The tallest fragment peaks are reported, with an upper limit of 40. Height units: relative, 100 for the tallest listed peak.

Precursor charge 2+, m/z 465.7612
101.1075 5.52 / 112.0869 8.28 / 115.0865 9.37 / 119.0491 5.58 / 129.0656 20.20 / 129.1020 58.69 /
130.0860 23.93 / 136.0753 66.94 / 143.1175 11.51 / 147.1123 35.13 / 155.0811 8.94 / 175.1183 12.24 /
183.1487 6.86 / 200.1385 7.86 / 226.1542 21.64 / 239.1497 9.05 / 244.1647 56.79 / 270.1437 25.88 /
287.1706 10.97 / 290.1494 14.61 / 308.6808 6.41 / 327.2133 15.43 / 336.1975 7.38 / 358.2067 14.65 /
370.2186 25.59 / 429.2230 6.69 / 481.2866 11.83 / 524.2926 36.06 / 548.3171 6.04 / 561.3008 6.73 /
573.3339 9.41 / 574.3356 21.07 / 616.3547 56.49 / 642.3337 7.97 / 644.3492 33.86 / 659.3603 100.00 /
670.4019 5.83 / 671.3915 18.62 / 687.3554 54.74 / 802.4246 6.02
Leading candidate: [+43.0058]-AVRPGYPK, likely
Observed mass: 929.508 Da
Peak labels:
659.3603	a6
136.0753	imm. Y
129.1020	y1-H2O
244.1647	y2
687.3554	b6
524.2926	b5
147.1123	y1
370.2186	b3
130.0860	y1-NH3
226.1542	y2-H2O
112.0869	imm. R-NH3
561.3008	y5
101.1075	imm. K

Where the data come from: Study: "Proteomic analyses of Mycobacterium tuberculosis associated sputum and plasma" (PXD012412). The study covers Mycobacterium tuberculosis and Homo sapiens. Sample details: material: blood plasma; extract: FASP tryptic digest. Proteolysis was carried out with trypsin. Recorded with HCD fragmentation (instrument: Q Exactive).